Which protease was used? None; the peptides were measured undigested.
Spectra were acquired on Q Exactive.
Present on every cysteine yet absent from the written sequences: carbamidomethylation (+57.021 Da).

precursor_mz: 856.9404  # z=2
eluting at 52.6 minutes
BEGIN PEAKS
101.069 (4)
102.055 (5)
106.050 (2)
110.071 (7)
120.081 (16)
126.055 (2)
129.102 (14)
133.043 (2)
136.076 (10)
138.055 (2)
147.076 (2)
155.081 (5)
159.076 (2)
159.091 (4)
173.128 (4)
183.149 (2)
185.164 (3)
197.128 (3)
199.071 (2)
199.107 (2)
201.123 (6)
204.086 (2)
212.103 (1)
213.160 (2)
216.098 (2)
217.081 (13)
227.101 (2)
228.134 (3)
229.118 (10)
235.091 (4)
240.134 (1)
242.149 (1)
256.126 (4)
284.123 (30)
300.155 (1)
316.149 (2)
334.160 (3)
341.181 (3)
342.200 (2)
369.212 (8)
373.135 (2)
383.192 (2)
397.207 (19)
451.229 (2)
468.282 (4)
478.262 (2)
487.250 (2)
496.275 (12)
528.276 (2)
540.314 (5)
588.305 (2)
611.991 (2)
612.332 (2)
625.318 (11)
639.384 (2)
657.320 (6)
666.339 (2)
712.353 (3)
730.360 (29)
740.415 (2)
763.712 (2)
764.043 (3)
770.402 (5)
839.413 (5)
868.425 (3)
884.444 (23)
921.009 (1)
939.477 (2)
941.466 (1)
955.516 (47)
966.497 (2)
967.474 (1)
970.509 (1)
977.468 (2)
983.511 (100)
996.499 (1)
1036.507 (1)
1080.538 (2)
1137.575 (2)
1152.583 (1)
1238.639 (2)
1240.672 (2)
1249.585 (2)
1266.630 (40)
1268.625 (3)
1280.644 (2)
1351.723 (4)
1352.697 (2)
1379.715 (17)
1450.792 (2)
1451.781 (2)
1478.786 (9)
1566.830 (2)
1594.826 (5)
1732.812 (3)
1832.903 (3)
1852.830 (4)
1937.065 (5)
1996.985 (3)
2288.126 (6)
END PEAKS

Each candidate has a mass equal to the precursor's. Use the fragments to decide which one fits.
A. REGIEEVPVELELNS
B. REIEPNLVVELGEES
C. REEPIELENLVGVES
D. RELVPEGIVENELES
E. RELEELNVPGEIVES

E
Count the b and y ions that match: 1 for A, 5 for B, 7 for C, 3 for D and 12 for E.

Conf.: very strong, 99%
Fragment assignments: 102.055 = imm(E), 106.050 = y1, 155.081 = int PG, 185.164 = int IV-28, 197.128 = int VP, 201.123 = int VE-28, 213.160 = int IV, 217.081 = y2-18, 228.134 = int LN, 229.118 = int VE, 235.091 = y2, 284.123 = int PGE, 300.155 = int GEI, 316.149 = y3-18, 334.160 = y3, 342.200 = int EIV, 383.192 = int VPGE, 397.207 = int PGEI, 496.275 = int PGEIV, 528.276 = b4, 625.318 = int PGEIVE, 657.320 = b5, 712.353 = y7-18, 730.360 = y7, 770.402 = b6, 884.444 = b7, 955.516 = a8, 983.511 = b8, 1238.639 = a11, 1266.630 = b11, 1351.723 = a12, 1379.715 = b12, 1450.792 = a13, 1478.786 = b13